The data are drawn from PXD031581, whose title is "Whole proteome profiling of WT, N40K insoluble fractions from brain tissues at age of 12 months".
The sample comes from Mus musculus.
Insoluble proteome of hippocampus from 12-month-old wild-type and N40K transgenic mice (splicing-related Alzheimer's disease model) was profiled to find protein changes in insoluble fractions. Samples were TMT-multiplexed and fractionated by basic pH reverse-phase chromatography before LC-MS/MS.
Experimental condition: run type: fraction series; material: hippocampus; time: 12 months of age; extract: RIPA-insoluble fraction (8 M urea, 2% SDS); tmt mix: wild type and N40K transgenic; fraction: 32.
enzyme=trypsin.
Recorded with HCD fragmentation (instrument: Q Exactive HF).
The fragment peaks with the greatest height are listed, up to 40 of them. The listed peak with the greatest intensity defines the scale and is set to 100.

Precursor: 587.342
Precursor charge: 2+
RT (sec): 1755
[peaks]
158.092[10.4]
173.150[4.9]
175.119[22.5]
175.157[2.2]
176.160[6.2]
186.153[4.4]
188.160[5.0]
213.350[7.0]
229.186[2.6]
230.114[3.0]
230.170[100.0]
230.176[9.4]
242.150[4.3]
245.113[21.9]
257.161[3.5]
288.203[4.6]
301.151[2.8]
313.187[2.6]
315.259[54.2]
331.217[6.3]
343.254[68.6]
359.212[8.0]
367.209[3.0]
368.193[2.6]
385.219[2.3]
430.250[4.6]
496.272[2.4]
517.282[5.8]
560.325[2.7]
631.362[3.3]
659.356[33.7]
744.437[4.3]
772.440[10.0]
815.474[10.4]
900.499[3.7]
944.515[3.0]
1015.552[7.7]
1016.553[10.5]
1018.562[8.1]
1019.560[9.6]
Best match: (+229.16)-EASAALQVR
Confidence in the match: near certain
Calculated mass: 1172.6716 Da
Measured neutral mass: 1172.669 Da
Residues the ladder does not order: none
Ion assignments: 175.119 is y1; 744.437 is y7; 815.474 is y8; 359.212 is b1; 430.250 is b2; 517.282 is b3; 659.356 is b5; 772.440 is b6; 900.499 is b7; 158.092 is y1-NH3; 257.161 is y2-NH3; 385.219 is y3-NH3; 331.217 is a1; 631.362 is a5; 230.114 is int. ASA; 301.151 is int. ASAA; 313.187 is int. ALQ; 230.170 is tag ion